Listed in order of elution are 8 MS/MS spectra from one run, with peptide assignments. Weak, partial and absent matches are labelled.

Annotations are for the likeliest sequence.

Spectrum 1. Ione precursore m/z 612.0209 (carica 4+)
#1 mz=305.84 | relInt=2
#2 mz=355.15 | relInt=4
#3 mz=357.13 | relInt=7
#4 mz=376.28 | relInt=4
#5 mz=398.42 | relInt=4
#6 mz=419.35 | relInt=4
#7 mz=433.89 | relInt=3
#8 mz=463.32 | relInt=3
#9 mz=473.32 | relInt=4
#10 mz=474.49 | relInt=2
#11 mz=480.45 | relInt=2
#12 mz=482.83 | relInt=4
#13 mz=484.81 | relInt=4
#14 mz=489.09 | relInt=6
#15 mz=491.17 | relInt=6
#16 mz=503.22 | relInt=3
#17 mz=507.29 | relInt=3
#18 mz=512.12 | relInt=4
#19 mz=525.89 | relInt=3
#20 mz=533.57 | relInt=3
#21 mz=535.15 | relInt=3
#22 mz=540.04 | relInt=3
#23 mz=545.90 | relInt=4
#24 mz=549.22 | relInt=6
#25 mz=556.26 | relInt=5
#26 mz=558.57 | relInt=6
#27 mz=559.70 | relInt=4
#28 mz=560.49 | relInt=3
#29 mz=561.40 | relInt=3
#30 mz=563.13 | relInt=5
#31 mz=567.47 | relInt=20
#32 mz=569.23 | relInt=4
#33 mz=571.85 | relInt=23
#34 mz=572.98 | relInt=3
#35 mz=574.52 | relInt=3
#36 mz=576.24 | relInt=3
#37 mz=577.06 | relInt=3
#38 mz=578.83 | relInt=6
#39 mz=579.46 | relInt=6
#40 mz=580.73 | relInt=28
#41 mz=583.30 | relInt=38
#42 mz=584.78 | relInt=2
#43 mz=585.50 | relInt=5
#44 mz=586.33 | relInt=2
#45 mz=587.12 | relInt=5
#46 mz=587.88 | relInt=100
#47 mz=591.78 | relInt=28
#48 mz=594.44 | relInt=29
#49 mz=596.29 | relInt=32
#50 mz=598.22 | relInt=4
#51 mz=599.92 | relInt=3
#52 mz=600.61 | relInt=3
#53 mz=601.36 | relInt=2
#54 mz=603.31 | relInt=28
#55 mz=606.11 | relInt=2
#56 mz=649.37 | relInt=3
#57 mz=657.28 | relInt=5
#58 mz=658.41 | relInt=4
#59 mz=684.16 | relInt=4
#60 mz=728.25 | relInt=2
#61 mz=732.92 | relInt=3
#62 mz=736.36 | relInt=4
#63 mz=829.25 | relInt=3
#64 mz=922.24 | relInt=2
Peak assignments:
419.35: y3
473.32: b2
556.26: y4
567.47: b13-H2O+++
571.85: y10-H2O++
580.73: y10++
587.88: precursor-H3PO4++++
594.44: b9-H3PO4++
657.28: y5
First choice: (tmt)-ENHGQADHS(ph)PSM(ox)TATHFPR
Match probability: 80%
Also possible: (tmt)-ENHGQADHSPS(ph)M(ox)TATHFPR (prob. 10%)
The site of the modification is ambiguous.
Measured neutral mass: 2444.054 Da

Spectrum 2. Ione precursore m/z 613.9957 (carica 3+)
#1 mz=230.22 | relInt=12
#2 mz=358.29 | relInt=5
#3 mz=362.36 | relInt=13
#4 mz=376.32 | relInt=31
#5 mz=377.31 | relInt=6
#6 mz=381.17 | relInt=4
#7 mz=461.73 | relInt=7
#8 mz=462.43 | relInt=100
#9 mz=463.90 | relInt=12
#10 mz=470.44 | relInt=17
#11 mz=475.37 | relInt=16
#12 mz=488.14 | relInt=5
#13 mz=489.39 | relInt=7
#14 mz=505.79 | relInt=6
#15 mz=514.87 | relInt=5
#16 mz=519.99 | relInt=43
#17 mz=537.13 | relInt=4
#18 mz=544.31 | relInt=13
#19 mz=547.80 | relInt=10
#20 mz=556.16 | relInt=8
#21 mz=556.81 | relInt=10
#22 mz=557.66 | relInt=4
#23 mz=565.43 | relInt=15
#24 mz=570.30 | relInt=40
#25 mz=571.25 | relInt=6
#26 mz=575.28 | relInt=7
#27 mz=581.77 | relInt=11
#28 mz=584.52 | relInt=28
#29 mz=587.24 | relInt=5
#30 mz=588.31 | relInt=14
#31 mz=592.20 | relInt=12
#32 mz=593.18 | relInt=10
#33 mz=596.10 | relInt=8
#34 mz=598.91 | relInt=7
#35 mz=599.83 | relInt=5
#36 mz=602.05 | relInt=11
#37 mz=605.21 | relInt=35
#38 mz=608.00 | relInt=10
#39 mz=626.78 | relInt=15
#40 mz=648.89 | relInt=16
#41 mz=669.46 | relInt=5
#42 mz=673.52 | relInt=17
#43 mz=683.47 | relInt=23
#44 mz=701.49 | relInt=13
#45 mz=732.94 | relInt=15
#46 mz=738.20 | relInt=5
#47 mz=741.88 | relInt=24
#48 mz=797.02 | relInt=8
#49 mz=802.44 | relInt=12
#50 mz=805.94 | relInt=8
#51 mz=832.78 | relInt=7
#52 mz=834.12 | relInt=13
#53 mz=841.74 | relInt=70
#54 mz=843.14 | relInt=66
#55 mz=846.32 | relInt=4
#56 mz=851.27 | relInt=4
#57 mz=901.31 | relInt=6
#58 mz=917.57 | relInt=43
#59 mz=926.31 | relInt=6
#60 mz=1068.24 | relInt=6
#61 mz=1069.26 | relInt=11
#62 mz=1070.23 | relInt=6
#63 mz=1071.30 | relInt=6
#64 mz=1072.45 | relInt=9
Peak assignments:
376.32: y1
377.31: y1 M+1
470.44: b6++
475.37: y2
505.79: b7++
519.99: y7++
544.31: b3
570.30: b8++
584.52: y8++
588.31: y3
608.00: precursor-H2O+++
626.78: b9++
648.89: y9++
683.47: b10++ or y4-H2O
701.49: y4
732.94: b11++ or y11-H2O++
741.88: y11++
802.44: b5
First choice: (tmt)-QGEEEDAEIIVK(tmt) and a sodium ion in place of a proton (+21.982 Da), position not fixed by the fragments
Match probability: 90%
Measured neutral mass: 1838.965 Da

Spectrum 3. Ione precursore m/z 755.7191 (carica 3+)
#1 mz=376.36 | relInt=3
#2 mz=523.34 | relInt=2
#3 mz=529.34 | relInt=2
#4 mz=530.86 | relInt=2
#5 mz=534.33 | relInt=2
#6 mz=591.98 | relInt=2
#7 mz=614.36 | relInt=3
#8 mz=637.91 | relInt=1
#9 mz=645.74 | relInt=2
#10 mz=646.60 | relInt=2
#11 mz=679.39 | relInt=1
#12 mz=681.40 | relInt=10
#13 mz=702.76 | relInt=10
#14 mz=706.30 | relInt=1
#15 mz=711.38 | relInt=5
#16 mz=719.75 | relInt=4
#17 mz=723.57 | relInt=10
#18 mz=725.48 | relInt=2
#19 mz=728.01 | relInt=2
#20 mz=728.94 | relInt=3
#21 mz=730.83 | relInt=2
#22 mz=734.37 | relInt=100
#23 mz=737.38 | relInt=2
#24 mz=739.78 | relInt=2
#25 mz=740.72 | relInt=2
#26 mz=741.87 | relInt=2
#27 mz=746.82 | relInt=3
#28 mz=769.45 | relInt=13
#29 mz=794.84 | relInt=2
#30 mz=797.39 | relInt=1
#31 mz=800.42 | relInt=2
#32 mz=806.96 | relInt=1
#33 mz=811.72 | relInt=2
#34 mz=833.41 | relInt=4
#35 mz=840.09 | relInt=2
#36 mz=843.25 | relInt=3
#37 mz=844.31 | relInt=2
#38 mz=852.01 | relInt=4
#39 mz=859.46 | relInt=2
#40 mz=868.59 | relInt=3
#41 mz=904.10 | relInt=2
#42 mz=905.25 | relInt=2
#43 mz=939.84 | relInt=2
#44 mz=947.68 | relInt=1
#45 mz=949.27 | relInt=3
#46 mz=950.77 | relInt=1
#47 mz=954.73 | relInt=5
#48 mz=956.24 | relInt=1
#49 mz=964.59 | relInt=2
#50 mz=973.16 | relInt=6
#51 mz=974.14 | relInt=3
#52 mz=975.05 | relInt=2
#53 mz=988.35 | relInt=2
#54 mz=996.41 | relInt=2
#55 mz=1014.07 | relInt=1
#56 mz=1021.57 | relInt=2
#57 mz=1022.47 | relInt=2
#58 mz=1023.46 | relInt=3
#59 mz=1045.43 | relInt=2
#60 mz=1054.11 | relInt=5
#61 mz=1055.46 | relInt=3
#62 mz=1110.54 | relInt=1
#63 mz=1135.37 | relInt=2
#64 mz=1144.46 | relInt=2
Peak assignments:
530.86: b7++
702.76: b10-NH3++ or b10-H2O++
711.38: b10++
840.09: b12++
843.25: y7
868.59: y14++
First choice: (tmt)-AVELM(ox)DRTEMPC(cam)QALVR selected as M+1
Match probability: 65%
Also possible: (tmt)-AVELMDRTEM(ox)PC(cam)QALVR selected as M+1 (prob. 15%)
The site of the modification is ambiguous.
Measured neutral mass: 2264.135 Da (M+1 peak)

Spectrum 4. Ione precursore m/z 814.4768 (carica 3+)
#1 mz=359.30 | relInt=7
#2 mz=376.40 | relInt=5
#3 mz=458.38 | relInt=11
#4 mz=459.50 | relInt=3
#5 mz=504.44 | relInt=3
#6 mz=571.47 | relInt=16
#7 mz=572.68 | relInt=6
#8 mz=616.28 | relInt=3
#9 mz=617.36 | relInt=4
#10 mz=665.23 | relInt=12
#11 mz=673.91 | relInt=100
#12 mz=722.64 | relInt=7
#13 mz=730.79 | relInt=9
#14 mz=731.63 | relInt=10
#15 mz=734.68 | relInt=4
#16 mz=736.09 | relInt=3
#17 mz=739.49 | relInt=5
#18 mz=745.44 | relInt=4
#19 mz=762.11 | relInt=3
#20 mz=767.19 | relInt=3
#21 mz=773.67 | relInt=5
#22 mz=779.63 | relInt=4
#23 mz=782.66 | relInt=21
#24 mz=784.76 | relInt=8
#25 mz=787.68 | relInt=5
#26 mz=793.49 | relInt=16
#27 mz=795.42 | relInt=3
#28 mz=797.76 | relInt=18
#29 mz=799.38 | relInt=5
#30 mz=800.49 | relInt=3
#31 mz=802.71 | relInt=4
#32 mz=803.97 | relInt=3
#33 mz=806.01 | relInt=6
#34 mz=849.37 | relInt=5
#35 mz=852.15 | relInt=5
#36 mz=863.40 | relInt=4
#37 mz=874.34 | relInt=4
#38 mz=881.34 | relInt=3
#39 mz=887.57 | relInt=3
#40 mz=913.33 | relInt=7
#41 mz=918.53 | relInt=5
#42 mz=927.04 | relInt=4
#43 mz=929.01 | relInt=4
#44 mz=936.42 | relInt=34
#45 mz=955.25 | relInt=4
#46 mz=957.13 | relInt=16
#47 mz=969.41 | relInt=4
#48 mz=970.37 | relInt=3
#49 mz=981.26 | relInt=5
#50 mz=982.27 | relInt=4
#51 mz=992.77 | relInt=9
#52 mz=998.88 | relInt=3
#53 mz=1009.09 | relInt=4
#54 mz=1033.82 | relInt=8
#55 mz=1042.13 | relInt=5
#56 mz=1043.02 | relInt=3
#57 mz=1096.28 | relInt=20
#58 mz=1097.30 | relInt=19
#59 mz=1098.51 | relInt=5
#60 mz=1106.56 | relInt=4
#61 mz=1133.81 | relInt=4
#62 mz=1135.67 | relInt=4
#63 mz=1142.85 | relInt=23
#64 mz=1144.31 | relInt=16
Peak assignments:
376.40: y1
458.38: b2
459.50: b2 M+1
504.44: y2
571.47: b3
673.91: y7++
730.79: y8++
739.49: b5
852.15: y10++
887.57: y11++
936.42: y12++
992.77: y13++
1033.82: b14++
First choice: (tmt)-EVLPALEN(deam)NK(tmt)EQIQK(tmt)
Match probability: 60%
Also possible: (tmt)-EVLPALENN(deam)K(tmt)EQIQK(tmt) (prob. 40%)
The site of the modification is ambiguous.
Measured neutral mass: 2440.409 Da

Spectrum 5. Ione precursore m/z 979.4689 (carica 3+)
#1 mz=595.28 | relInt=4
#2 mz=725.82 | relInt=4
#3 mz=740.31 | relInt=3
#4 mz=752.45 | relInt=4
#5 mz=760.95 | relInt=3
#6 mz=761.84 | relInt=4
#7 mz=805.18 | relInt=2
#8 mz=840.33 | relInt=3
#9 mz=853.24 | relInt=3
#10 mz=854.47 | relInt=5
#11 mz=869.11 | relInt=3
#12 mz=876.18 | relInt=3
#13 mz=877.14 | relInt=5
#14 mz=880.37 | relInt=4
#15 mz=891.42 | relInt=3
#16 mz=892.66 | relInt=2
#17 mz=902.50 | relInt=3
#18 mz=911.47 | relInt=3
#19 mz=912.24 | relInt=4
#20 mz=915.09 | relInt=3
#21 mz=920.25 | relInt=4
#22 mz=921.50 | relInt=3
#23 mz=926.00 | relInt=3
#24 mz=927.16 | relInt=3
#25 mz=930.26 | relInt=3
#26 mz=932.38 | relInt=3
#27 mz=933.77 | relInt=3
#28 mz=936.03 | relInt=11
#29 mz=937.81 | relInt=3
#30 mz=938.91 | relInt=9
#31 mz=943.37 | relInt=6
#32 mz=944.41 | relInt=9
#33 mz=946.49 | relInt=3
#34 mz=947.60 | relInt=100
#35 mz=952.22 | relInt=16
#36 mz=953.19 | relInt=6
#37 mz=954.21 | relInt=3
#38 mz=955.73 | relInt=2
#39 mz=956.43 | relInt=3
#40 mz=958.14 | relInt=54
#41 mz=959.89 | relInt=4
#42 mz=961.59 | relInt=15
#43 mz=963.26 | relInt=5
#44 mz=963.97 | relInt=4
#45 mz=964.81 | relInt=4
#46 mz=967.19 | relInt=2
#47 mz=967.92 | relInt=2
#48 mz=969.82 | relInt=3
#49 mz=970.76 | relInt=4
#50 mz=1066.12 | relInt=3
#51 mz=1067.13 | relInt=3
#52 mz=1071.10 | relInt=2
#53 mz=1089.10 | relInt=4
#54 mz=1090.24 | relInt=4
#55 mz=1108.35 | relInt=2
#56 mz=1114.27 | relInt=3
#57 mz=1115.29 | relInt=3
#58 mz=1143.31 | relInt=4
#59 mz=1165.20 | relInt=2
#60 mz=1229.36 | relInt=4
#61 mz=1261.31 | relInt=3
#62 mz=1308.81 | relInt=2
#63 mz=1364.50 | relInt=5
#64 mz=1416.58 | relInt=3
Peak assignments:
740.31: b5
911.47: y15++
961.59: y8-H2O or y16++
First choice: (tmt)-DAPNLIC(cam)TPHTAWYSEQASLEM(ox)R selected as M+1
Match probability: 30%
Also possible: (tmt)-DAPNLIC(cam)TP(ox)HTAWYSEQASLEMR selected as M+1 (prob. 5%); (tmt)-DAPN(deam)LIC(cam)TPHTAWYSEQASLEM(ox)R (prob. 5%)
Measured neutral mass: 2935.385 Da (M+1 peak)

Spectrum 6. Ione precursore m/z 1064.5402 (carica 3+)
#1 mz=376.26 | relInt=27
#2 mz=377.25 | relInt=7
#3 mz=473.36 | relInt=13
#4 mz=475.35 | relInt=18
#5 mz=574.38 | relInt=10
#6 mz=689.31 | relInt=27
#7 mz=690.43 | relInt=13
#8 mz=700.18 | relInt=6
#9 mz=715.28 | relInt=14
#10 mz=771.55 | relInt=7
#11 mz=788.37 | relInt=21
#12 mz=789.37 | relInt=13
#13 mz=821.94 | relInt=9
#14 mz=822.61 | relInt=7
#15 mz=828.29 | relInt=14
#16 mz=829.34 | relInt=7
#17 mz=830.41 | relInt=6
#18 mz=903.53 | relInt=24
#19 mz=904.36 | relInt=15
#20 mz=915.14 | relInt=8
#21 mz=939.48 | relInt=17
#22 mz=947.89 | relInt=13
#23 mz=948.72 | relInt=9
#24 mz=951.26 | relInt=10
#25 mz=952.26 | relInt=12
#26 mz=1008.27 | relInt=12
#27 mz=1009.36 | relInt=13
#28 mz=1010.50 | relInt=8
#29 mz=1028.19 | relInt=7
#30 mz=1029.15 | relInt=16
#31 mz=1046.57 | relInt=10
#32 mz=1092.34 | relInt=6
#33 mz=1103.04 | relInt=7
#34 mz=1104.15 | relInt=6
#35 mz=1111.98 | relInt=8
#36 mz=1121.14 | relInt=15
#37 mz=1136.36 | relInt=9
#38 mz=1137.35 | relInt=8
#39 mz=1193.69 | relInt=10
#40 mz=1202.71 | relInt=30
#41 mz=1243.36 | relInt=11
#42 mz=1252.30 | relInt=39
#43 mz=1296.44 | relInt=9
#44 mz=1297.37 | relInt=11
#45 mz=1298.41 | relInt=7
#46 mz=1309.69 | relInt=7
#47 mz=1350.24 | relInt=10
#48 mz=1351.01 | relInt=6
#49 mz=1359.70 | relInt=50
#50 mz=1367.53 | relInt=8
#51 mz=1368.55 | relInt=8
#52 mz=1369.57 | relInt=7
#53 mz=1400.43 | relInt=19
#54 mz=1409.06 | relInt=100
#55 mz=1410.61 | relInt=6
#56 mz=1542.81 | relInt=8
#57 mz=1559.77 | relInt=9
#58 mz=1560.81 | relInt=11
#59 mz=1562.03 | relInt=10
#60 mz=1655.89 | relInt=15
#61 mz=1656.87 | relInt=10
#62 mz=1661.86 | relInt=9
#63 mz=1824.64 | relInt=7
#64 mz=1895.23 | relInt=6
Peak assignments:
376.26: y1
377.25: y1 M+1
475.35: y2
574.38: y3
689.31: y4
690.43: y4 M+1
700.18: b5
715.28: b13-H2O++
788.37: y5
789.37: y5 M+1
828.29: b6
829.34: b6 M+1
915.14: b7
939.48: b17-H2O++
951.26: y6
1008.27: y7 or y17-NH3++
1028.19: b18++
1092.34: b20++
1111.98: b21-H2O++
1121.14: b21++
1136.36: y9
1193.69: b22-H2O++
1202.71: b22++
1252.30: b23++
1296.44: y10
1309.69: b24++
1350.24: b25-H2O++
1367.53: y11
1368.55: y11 M+1
1409.06: b26++
1560.81: b14
1661.86: b15
1824.64: b16
First choice: (tmt)-ADVNAQSSTGN(deam)TALTYAC(cam)AGGYVDVVK(tmt)
Match probability: 55%
Also possible: (tmt)-ADVN(deam)AQSSTGNTALTYAC(cam)AGGYVDVVK(tmt) (prob. 15%); (tmt)-ADVNAQ(deam)SSTGNTALTYAC(cam)AGGYVDVVK(tmt) (prob. 10%)
The site of the modification is ambiguous.
Measured neutral mass: 3190.599 Da

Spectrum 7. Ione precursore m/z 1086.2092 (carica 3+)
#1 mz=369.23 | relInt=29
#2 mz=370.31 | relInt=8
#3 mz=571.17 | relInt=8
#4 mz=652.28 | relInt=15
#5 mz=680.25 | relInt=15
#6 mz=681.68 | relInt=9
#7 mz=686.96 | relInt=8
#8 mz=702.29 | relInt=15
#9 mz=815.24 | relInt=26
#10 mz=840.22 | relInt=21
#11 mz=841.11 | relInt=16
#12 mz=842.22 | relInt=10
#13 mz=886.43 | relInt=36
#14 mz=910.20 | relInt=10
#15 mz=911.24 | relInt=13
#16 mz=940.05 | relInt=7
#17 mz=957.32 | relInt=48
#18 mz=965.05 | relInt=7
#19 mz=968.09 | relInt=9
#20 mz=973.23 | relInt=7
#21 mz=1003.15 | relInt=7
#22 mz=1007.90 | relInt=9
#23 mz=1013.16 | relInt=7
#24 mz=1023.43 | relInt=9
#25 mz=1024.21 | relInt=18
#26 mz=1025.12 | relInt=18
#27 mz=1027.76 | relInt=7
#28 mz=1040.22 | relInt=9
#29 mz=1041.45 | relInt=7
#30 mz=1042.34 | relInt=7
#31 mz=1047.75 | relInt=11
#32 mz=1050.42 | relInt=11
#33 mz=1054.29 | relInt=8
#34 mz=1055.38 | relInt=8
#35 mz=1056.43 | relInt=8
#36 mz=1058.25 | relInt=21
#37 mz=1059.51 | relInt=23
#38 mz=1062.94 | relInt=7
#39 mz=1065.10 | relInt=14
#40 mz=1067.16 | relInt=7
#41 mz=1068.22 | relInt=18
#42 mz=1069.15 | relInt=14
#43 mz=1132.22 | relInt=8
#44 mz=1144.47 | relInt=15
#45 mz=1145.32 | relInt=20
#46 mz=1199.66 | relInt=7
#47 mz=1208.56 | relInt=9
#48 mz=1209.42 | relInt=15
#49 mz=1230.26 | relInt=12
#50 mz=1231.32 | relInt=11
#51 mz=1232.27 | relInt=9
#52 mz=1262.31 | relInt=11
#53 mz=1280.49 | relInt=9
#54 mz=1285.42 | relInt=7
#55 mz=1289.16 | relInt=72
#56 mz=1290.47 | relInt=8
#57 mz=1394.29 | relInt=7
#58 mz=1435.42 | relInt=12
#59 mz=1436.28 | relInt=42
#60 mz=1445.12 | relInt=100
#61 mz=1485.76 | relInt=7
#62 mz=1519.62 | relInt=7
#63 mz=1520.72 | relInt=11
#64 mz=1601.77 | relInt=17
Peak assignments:
369.23: y3
370.31: y3 M+1
680.25: y6
840.22: y7
910.20: b15++
968.09: y8
1013.16: y17++
1024.21: b17++
1056.43: b8-H2O
1062.94: y18++
1144.47: b19++
1199.66: b20-H2O++
1208.56: b20++
1209.42: y10
1230.26: b10
1231.32: b10 M+1
1290.47: y11-H2O
1436.28: y12
First choice: (tmt)-VVSNVC(cam)EGGVDMQQSQVQLQC(cam)PLTPPR selected as M+1
Match probability: 55%
Also possible: (tmt)-VVSN(deam)VC(cam)EGGVDMQQSQVQLQC(cam)PLTPPR (prob. 25%)
Either deamidation, or the instrument picked a heavier isotope.
Measured neutral mass: 3255.606 Da (M+1 peak)

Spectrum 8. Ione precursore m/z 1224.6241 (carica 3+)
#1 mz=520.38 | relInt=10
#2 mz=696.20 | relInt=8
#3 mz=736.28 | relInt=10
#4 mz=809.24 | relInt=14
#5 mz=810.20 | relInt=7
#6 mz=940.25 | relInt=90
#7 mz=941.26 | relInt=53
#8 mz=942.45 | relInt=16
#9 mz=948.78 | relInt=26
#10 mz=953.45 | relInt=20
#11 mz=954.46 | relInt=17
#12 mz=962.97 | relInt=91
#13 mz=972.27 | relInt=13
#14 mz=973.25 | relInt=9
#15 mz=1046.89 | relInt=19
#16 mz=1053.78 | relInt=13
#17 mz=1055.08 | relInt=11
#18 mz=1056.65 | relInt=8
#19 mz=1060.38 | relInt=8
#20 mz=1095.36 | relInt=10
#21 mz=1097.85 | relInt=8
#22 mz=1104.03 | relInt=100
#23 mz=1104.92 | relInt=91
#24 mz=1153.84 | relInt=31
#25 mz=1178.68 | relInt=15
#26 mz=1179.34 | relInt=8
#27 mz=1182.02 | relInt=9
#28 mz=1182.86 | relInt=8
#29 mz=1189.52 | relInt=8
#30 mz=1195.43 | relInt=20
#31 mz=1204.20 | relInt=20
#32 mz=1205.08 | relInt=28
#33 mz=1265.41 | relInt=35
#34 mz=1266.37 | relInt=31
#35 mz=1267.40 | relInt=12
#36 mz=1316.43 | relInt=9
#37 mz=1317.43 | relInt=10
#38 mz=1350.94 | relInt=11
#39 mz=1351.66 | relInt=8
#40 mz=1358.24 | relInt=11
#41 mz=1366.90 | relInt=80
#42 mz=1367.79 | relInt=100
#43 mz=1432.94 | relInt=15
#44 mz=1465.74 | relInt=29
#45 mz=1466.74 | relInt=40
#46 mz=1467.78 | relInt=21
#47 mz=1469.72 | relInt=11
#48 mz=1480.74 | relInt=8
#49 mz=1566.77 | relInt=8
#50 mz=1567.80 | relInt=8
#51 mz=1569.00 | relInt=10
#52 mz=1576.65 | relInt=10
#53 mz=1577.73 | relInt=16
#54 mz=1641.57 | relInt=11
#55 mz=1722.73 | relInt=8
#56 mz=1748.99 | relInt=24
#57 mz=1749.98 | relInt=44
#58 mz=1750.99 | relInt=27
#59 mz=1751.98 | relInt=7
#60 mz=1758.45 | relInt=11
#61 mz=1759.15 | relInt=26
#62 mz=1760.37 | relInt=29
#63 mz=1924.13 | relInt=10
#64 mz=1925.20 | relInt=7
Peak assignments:
520.38: y3
696.20: b4
736.28: y5
809.24: b5
810.20: b5 M+1
940.25: y7
941.26: y7 M+1
962.97: b12++
972.27: b6
973.25: b6 M+1
1046.89: b14++
1053.78: y16++
1095.36: b15-H2O++ or b15-NH3++
1104.03: b15++
1153.84: b16++
1178.68: y18++
1195.43: b17-H2O++ or b17-NH3++
1204.20: b17++
1265.41: y10
1266.37: y10 M+1
1316.43: b9
1350.94: y21++
1366.90: b20++ or y11
1465.74: y12
1566.77: b11
1567.80: b11 M+1
1576.65: b24++
1748.99: y15
1924.13: b12
1925.20: b12 M+1
First choice: (tmt)-YESSLYSQEYSK(tmt)PADVTPLN(deam)GFSEGSK(tmt)
Match probability: 95%
Modifications: a TMT 6/10/11-plex tag on the N-terminus, a TMT 6/10/11-plex tag on K12, deamidation on N20 and a TMT 6/10/11-plex tag on K27 | Measured neutral mass: 3670.850 Da | Stretches of unproven order: Y1-S4, S7-E9, Y10-S11, P13-A14, P18-N20, G21-F22, S23-E24, G25-K27

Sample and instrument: Organism: Homo sapiens. Conditions of this sample: run type: fraction series; material: hiPSC-derived pancreatic endocrine cells and adult pancreatic islets (mixed in TMT pool); extract: basic pH reversed-phase peptide fraction. The proteins were cleaved with trypsin. The fragmentation method was CID, and the measurements were made on Orbitrap Fusion. MS2 resolution: low (0.5 m/z tolerance).